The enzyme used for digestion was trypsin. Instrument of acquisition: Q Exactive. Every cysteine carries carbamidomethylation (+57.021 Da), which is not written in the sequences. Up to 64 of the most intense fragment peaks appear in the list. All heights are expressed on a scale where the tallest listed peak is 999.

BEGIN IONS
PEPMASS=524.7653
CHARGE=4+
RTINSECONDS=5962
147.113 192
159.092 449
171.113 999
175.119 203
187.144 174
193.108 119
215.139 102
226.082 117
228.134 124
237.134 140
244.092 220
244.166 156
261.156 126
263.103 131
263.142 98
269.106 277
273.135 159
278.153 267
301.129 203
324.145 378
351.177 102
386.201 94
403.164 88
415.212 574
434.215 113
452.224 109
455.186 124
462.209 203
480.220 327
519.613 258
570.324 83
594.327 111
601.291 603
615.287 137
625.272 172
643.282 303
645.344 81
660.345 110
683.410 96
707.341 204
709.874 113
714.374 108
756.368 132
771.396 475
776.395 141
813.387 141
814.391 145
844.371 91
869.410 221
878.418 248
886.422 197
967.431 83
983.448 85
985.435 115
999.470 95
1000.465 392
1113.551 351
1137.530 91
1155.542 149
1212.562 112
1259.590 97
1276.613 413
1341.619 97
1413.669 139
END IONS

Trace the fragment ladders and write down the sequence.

The uncharged mass of the precursor at m/z 524.7653 (4+) is 2095.032 Da.

From the C-terminus, the y series, with water plus one proton (19.018) as its origin:
y1 147.113: +128.095 = K
y2 278.153: +131.040 = M
y3 415.212: +137.059 = H
y4 601.291: +186.079 = W
y5 714.374: +113.083 = L/I
y6 771.396: +57.022 = G
y7 886.422: +115.026 = D
y8 1000.465: +114.043 = N
y9 1113.551: +113.086 = L/I
y10 1276.613: +163.062 = Y
y11 1413.669: +137.056 = H
Remaining mass between the last y ion and MH+: 682.37 = unidentified residues

b-ion ladder, read starting at the N-terminus, from a single proton (1.007):
b2 171.113: +170.106 = a gap, perhaps A + V, or G + L/I
b3 228.134: +57.021 = G

Across the two ladders, b 228.134 to the complement of y 1413.669: 455.24 = unidentified residues

These singly charged ions give only part of the sequence: [170.106]G[455.24]HYLNDGLWHMK. Any L could be I.

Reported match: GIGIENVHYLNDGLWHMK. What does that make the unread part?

- GI: calculated 170.106, observed 170.106
- IENV: calculated 455.238, observed 455.24
Peptide mass: 2095.031 Da (calculated).

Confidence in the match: 99%
Marked peaks: 147.113 = y1, 278.153 = y2, 415.212 = y3, 601.291 = y4, 714.374 = y5, 771.396 = y6, 386.201 = y6 2+, 886.422 = y7, 1000.465 = y8, 1113.551 = y9, 1276.613 = y10, 1413.669 = y11, 707.341 = y11 2+, 878.418 = y14 2+, 171.113 = b2, 228.134 = b3, 983.448 = y8-NH3, 1259.590 = y10-NH3, 226.082 = int(EN-H2O), 237.134 = int(VH), 244.092 = int(EN), 269.106 = int(HM), 273.135 = int(HY-CO), 301.129 = int(HY), 324.145 = int(WH), 351.177 = int(NVH), 455.186 = int(WHM), 480.220 = int(ENVH), 159.092 = W immonium